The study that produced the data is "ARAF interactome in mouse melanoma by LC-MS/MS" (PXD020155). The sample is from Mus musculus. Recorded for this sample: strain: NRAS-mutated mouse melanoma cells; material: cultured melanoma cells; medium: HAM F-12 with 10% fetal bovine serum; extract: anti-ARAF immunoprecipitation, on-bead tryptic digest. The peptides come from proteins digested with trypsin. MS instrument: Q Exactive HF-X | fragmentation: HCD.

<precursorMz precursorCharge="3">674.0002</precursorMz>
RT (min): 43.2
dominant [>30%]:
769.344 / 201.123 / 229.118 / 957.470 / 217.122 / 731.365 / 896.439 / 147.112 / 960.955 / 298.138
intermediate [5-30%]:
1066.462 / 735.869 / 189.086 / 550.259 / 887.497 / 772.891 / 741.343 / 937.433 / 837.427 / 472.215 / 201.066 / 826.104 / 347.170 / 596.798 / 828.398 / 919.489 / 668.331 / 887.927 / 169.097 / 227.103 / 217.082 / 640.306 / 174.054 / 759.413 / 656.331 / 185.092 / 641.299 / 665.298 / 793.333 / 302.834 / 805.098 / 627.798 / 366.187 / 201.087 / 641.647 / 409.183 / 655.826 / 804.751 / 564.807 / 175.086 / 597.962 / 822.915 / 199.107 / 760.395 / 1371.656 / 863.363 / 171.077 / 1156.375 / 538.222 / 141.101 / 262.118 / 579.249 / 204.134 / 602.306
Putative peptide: VEFNIRKPNEGADGQW(+31.99)K, probability 90%
Intensity explained: 37% | Bonds covered: 10 of 16 | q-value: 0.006 | Protein match: SERPINE1 mRNA-binding protein 1 (Serbp1, Q9CY58) | Position in protein: 303-319 | Neutral mass: 2018.979 Da
Ions assigned: 147.112 y1; 550.259 y4; 665.298 y5; 793.333 y7; 822.915 y14(2+); 896.439 y15(2+); 597.962 y15(3+); 960.955 y16(2+); 229.118 b2; 759.413 b6; 887.497 b7; 735.869 b13(2+); 828.398 b15(2+); 937.433 b16(2+); 347.170 y2-H2O; 887.927 y15-NH3(2+); 472.215 b4-H2O; 201.123 a2; 668.331 p-NH3(3+)